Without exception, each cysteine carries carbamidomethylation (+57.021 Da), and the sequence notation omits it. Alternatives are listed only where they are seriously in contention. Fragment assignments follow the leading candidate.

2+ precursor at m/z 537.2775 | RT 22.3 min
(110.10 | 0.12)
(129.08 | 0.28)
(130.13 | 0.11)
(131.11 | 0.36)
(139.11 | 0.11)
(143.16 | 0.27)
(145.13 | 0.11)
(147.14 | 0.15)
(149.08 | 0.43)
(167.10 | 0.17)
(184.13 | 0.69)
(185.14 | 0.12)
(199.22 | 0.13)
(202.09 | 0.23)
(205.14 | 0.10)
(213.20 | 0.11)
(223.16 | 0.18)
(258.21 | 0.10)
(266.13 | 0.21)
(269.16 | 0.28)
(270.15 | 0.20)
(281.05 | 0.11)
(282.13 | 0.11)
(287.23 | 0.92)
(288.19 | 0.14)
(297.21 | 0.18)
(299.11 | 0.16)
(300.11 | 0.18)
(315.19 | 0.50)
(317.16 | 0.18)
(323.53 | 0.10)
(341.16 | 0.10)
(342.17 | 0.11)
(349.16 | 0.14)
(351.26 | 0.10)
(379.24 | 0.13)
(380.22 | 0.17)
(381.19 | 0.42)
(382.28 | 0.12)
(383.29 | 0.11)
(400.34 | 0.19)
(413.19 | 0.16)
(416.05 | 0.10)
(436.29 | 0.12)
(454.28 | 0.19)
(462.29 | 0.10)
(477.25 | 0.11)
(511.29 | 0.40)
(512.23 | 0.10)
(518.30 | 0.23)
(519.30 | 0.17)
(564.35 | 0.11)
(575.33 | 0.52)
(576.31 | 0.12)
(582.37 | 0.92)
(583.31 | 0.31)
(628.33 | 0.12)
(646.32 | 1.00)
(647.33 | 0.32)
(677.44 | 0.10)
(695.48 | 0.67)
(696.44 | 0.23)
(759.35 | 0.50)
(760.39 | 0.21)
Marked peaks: y1 (147.14); y3 (381.19); y4 (518.30); y5 (575.33); y6 (646.32); y7 (759.35); y7++ (380.22); b2 (145.13); b3 (202.09); b4 (315.19); y1-H2O (129.08); y6-H2O (628.33); b3-H2O (184.13); b4-H2O (297.21); a4 (287.23); imm(H) (110.10); y3 isotope (382.28); y5 isotope (576.31); y6 isotope (647.33); y7 isotope (760.39)
Shortlist:
#1 GSGLIAGHM[+15.9949]SK (prob. 0.99)
Backbone bonds with an ion: 8 of 10 | Stretches of unproven order: G1-S2, M9-S10

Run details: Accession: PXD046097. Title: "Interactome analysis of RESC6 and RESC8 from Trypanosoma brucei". The sample was taken from Trypanosoma brucei. Recorded for this sample: strain: procyclic form 29-13; material: mitochondrial extract; extract: streptavidin pulldown of biotinylated proteins; genotype: RESC8-TurboID, RESC14 RNAi. Digestion enzyme: trypsin. Fragmentation was carried out by HCD, with Orbitrap Fusion Lumos as the instrument. Fragment masses are of low resolution, good to about 0.5 m/z.